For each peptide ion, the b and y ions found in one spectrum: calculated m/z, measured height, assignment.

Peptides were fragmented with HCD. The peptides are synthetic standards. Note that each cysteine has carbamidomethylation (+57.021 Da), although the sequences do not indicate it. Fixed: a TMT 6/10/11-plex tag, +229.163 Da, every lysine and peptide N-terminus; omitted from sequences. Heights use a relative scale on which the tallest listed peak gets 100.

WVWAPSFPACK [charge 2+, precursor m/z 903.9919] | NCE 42
376.2757	20	y1
416.2495	100	b1
515.3179	63	b2
536.3064	20	y2
607.3435	7	y3
701.3973	21	b3
704.3962	45	y4
772.4344	11	b4
851.4647	7	y5
938.4967	3	y6
956.5192	1	b6
1035.5494	11	y7
1106.5865	2	y8

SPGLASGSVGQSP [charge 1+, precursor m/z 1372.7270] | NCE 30
317.2022	74	b1
471.2765	23	b3
584.3605	64	b4
655.3976	79	b5
718.3366	5	y8
742.4297	45	b6
799.4511	36	b7
886.4832	96	b8
985.5516	80	b9
1042.5730	41	b10
1056.5320	73	y12
1170.6316	100	b11
1257.6637	88	b12

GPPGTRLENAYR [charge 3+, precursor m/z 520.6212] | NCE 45
175.1190	93	y1
287.1917	100	b1
338.1823	10	y2
384.2444	32	b2
398.2374	10	b6^2
409.2194	13	y3
461.2487	2	y7^2
511.7725	1	y8^2
519.3007	26	b8^2
523.2623	32	y4
538.3187	31	b4
540.2833	3	y9^2
576.3221	40	b9^2
588.8096	8	y10^2
611.8407	5	b10^2
637.3360	9	y11^2
639.3663	10	b5
652.3049	26	y5
693.3724	5	b11^2
765.3890	26	y6
1022.5378	2	y8
1151.6371	1	b9

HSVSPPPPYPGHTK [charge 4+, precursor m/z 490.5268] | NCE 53
184.1182	22	b1^2
227.6342	14	b2^2
277.1684	3	b3^2
307.6948	19	y3^2
320.6844	8	b4^2
336.2055	11	y4^2
367.2291	100	b1
369.2108	4	b5^2
376.2757	63	y1
384.7319	26	y5^2
454.2611	78	b2
466.2636	3	y6^2
477.3234	80	y2
553.3296	16	b3
563.3163	5	y8^2
614.3823	19	y3
640.3616	16	b4
671.4038	19	y4
768.4565	33	y5
931.5199	3	y6

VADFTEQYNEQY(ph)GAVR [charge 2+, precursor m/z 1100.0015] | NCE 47
175.1190	61	y1
274.1874	8	y2
329.2386	59	b1
345.2245	5	y3
400.2757	39	b2
402.2459	12	y4
515.3027	100	b3
645.2756	4	y5
662.3711	19	b4
763.4188	12	b5
892.4614	14	b6
902.3768	1	y7
1020.5200	7	b7

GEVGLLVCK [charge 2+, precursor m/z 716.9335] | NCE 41
287.1917	25	b1
376.2757	30	y1
416.2343	97	b2
515.3027	35	b3
536.3064	61	y2
572.3242	100	b4
635.3748	34	y3
685.4082	95	b5
748.4589	20	y4
798.4922	60	b6
861.5429	6	y5
897.5607	18	b7
918.5644	17	y6
1017.6328	6	y7
1057.5913	2	b8
1146.6754	1	y8